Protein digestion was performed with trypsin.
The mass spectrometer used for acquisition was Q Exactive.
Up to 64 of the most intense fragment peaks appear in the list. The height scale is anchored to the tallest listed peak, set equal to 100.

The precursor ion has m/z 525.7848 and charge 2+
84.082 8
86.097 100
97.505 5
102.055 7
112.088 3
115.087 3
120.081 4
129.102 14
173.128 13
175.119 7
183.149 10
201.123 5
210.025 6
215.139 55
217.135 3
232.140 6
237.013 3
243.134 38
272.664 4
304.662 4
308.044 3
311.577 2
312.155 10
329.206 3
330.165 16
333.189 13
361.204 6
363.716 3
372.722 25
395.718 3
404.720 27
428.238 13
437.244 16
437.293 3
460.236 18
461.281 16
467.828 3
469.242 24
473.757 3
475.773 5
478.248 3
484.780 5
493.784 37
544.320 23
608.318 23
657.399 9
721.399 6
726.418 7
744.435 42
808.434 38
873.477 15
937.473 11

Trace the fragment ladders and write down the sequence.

The precursor at m/z 525.7848 with charge 2+ has a neutral mass of 1049.555 Da.

y series, C-terminal end first, starting from the mass of water plus a proton (19.018):
y1 175.119: +156.101 = R
y2 232.140: +57.021 = G
y3 333.189: +101.049 = T
y4 461.281: +128.092 = K
y5 608.318: +147.037 = M(+15.99)
y6 721.399: +113.081 = L/I
y7 808.434: +87.035 = S
y8 937.473: +129.039 = E
Difference between MH+ and the last y ion: 113.09 = L/I

b ladder, read from the N-terminal end, beginning with a proton (1.007):
b2 243.134: +242.127 = a gap consistent with E + L/I, or K + N
b3 330.165: +87.031 = S

The peptide comes out as IESIM(+15.99)KTGR, calculated mass 1049.554 Da. Telling L from I takes more than these masses.

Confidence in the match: near certain
Assigned peaks: 84.08 imm(K-NH3), 86.10 imm(L/I), 102.06 imm(E), 112.09 imm(R-NH3), 173.13 int. SI-CO, 175.12 y1, 201.12 int. SI, 215.14 a2, 232.14 y2, 243.13 b2, 272.66 y5-CH4SO(2+), 304.66 y5(2+), 312.16 b3-H2O, 329.21 y6-CH4SO(2+), 330.17 b3, 333.19 y3, 361.20 y6(2+), 372.72 y7-CH4SO(2+), 395.72 y7-H2O(2+), 404.72 y7(2+), 437.24 y8-CH4SO(2+), 460.24 y8-H2O(2+), 461.28 y4, 469.24 y8(2+), 493.78 p-CH4SO(2+), 544.32 y5-CH4SO, 608.32 y5, 657.40 y6-CH4SO, 721.40 y6, 744.44 y7-CH4SO, 808.43 y7, 873.48 y8-CH4SO, 937.47 y8